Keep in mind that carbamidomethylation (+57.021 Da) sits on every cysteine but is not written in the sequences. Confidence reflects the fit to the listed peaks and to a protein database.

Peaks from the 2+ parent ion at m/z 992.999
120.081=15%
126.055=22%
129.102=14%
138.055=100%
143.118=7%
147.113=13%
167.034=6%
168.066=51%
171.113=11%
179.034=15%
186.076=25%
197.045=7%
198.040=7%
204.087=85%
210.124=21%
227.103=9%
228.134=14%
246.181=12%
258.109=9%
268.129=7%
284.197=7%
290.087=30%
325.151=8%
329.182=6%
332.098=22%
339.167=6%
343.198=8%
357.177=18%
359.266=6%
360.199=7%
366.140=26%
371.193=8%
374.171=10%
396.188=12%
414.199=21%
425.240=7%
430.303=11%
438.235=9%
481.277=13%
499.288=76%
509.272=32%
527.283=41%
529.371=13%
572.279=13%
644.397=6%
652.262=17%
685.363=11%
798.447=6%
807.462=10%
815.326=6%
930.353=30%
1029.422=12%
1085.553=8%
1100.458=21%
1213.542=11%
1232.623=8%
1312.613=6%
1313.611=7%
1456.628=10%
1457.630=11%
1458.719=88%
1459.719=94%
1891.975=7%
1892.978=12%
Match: K(+27.99)AEGIPEFYDYDVALVK, low, 55%; else (+27.99)-KAEGIPEFYDYDVALVK, very low, 30%
Measured neutral mass: 1983.983 Da
Matched peaks, taking the likeliest candidate:
- 120.081: immonium F
- 129.102: a1
- 147.113: y1
- 210.124: b2-H2O
- 228.134: b2
- 246.181: y2
- 258.109: AEG internal
- 284.197: VAL internal
- 329.182: a3
- 339.167: b3-H2O
- 357.177: b3
- 359.266: y3
- 371.193: AEGI internal
- 374.171: PEF internal
- 396.188: b4-H2O
- 414.199: b4
- 430.303: y4
- 499.288: a5
- 509.272: b5-H2O
- 527.283: b5
- 529.371: y5
- 644.397: y6
- 652.262: PEFYD internal
- 807.462: y7
- 815.326: PEFYDY internal
- 1085.553: y9
- 1232.623: y10
- 1456.628: b12
- 1457.630: b12 iso1
- 1458.719: y12
- 1459.719: y12 iso1

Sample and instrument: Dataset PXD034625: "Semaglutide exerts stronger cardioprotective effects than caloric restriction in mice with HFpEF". Sample species: Mus musculus. Proteins were cut into peptides with trypsin. Fragmentation used: HCD.